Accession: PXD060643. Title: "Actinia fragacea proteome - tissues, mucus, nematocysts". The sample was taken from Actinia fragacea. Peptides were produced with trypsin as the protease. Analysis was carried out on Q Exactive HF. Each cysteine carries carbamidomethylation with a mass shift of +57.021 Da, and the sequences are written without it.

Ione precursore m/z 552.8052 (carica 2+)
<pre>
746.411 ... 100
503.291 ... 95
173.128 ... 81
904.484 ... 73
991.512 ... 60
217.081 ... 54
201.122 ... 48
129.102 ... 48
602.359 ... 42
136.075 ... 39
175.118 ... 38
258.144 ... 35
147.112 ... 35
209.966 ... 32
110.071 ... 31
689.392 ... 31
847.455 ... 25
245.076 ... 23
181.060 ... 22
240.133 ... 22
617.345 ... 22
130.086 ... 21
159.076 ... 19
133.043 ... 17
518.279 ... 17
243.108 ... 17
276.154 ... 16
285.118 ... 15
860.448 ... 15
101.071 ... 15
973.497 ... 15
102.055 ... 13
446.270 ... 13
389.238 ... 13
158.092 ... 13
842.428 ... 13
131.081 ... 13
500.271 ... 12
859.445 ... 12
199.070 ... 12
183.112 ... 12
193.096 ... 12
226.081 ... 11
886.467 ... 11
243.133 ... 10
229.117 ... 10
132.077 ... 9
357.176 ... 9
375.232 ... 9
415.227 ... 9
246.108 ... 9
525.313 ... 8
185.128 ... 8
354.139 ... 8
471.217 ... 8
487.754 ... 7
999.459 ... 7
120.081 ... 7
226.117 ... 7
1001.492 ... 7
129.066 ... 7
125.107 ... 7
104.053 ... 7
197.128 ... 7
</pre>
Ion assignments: 101.071 int GA-CO | 129.066 int GA | 131.081 int GT-CO | 158.092 y1-NH3 | 159.076 int GT | 173.128 a2 | 175.118 y1 | 183.112 b2-H2O | 201.122 b2 | 240.133 b3-H2O | 246.108 int SGT | 258.144 b3 | 375.232 y3 | 415.227 y9-H2O²⁺ | 446.270 y4 | 503.291 y5 | 602.359 y6 | 689.392 y7 | 746.411 y8 | 847.455 y9 | 886.467 y10-H2O | 904.484 y10 | 973.497 y11-H2O | 991.512 y11
Proposed peptide: LSGTGSVGATVR, confident, 99%
Mods: none
Monoisotopic mass: 1103.5935 Da
Precursor error: +2.1 ppm
Residues whose order the peaks leave open: T10-V11